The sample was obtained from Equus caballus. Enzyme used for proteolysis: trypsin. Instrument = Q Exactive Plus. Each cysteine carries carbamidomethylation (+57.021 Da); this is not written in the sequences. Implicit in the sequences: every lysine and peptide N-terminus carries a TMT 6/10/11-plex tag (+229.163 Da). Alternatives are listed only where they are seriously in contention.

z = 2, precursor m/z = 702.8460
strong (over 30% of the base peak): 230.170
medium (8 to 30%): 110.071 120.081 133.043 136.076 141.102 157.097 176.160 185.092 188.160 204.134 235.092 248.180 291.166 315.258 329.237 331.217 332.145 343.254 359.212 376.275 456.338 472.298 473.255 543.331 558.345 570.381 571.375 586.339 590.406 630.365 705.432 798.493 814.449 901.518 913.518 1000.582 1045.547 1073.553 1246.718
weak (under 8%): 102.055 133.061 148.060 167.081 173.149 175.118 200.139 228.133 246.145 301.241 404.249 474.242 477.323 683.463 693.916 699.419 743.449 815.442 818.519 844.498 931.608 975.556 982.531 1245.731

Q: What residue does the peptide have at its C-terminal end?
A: That is glutamate (E).

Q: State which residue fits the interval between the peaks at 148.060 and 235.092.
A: Delta = 87.032; match: serine (S) (residue mass 87.032).

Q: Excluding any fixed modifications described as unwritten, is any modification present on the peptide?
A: No modification to report.

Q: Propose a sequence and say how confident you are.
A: IINIDDCPSE
Posterior probability: 0.99

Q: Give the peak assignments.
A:
| m/z | ion |
|---|---|
| 102.055 | imm. E |
| 133.043 | imm. C(cam) |
| 148.060 | y1 |
| 230.170 | cleaved tag |
| 235.092 | y2 |
| 315.258 | a1 |
| 332.145 | y3 |
| 343.254 | b1 |
| 456.338 | b2 |
| 570.381 | b3 |
| 683.463 | b4 |
| 798.493 | b5 |
| 913.518 | b6 |
| 1045.547 | a7 |
| 1073.553 | b7 |

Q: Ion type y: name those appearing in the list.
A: y1, y2 and y3.

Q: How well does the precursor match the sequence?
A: theoretical_mz=702.8475; error=-2.2 ppm.